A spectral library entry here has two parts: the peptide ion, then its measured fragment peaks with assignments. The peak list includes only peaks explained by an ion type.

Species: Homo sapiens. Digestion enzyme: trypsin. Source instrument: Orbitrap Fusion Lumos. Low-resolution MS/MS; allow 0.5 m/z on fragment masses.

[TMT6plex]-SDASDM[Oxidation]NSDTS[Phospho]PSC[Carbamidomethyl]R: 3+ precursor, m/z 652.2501
* 335.12 -> 0.084 y2+
* 345.21 -> 0.088 y6-H3PO4++
* 422.23 -> 0.100 y3+
* 432.35 -> 0.090 b2+
* 442.67 -> 0.094 y7-H2O++
* 483.92 -> 0.201 b7++
* 495.29 -> 0.202 y8++
* 519.26 -> 0.870 y4+
* 527.33 -> 1.000 b8++
* 584.83 -> 0.366 b9++
* 634.23 -> 0.737 y11-H3PO4++
* 635.35 -> 0.788 b10++
* 686.26 -> 0.380 y5+
* 705.30 -> 0.269 b5+
* 706.36 -> 0.081 b5+ M+1
* 787.23 -> 0.329 y6+
* 852.34 -> 0.290 b6+
* 884.35 -> 0.097 y7-H2O+
* 902.38 -> 0.435 y7+
* 966.40 -> 0.080 b7+
* 989.47 -> 0.102 y8+
Chance of being right: 98%

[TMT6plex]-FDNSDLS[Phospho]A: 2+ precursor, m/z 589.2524
* 257.06 -> 0.239 y2+
* 272.20 -> 0.261 y3-H3PO4+
* 370.11 -> 0.086 y3+
* 377.26 -> 0.034 b1+
* 387.20 -> 0.114 y4-H3PO4+
* 492.47 -> 0.115 b2+
* 495.80 -> 1.000 b7-H3PO4++
* 580.38 -> 0.327 parent-H2O++
* 606.33 -> 0.115 b3+
* 693.38 -> 0.282 b4+
* 808.42 -> 0.835 b5+
* 921.51 -> 0.794 b6+
* 990.66 -> 0.035 b7-H3PO4+
Chance of being right: 99%

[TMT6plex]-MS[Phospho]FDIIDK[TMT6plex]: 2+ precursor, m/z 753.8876
* 333.30 -> 0.076 a1+
* 361.30 -> 0.171 b1+
* 376.35 -> 1.000 y1+
* 430.34 -> 0.320 b2-H3PO4+
* 491.43 -> 0.193 y2+
* 577.36 -> 0.150 b3-H3PO4+
* 604.50 -> 0.260 y3+
* 692.45 -> 0.665 b4-H3PO4+
* 717.57 -> 0.630 y4+
* 745.00 -> 0.204 parent-H2O++
* 790.38 -> 0.193 b4+
* 805.48 -> 0.120 b5-H3PO4+
* 832.56 -> 0.185 y5+
* 903.41 -> 0.125 b5+
* 918.60 -> 0.109 b6-H3PO4+
* 979.58 -> 0.345 y6+
* 980.52 -> 0.033 y6+ M+1
* 1016.61 -> 0.082 b6+
* 1048.62 -> 0.323 y7-H3PO4+
* 1131.52 -> 0.266 b7+
Chance of being right: 99%